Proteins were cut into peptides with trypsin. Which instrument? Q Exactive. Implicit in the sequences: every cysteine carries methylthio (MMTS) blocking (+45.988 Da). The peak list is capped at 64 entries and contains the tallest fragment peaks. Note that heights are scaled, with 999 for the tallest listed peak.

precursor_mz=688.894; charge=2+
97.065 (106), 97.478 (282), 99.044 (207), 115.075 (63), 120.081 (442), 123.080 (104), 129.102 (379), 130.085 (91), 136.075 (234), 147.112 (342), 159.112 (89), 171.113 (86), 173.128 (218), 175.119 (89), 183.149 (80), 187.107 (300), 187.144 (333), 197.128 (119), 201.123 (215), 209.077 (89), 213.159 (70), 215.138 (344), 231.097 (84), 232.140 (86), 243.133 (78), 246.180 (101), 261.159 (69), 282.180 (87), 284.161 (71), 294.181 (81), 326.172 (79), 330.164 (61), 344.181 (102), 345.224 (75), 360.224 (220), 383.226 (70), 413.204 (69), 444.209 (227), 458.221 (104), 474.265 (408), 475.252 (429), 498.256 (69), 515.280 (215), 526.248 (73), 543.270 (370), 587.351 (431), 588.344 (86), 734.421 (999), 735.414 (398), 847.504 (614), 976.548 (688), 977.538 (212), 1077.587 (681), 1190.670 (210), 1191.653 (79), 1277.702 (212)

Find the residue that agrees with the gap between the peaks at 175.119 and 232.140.
Peak-to-peak difference 57.021; matches glycine (G), residue mass 57.021.

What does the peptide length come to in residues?
Residues: 12.

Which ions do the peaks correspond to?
[(120.081, "immonium F"), (159.112, "a2"), (171.113, "internal LG"), (173.128, "internal SL-CO"), (175.119, "y1"), (187.107, "b2"), (187.144, "internal LT-CO"), (197.128, "internal LT-H2O"), (201.123, "internal SL"), (215.138, "internal LT"), (231.097, "internal TE"), (232.140, "y2"), (243.133, "internal EL"), (261.159, "internal LF"), (282.180, "b3-H2O"), (326.172, "internal LTE-H2O"), (344.181, "internal LTE"), (345.224, "y3"), (383.226, "b4-H2O"), (474.265, "y4"), (587.351, "y5"), (734.421, "y6"), (847.504, "y7"), (976.548, "y8"), (1077.587, "y9"), (1190.670, "y10"), (1277.702, "y11")]

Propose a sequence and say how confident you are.
VSLTELFIELGR (prob. 99%)

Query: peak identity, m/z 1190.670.
The peak at m/z 1190.670 belongs to y10, i.e. the last 10 residues (LTELFIELGR), charge 1+.

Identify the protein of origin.
U3 small nucleolar RNA-associated protein 20 (UTP20, P35194), residues 1282 to 1293.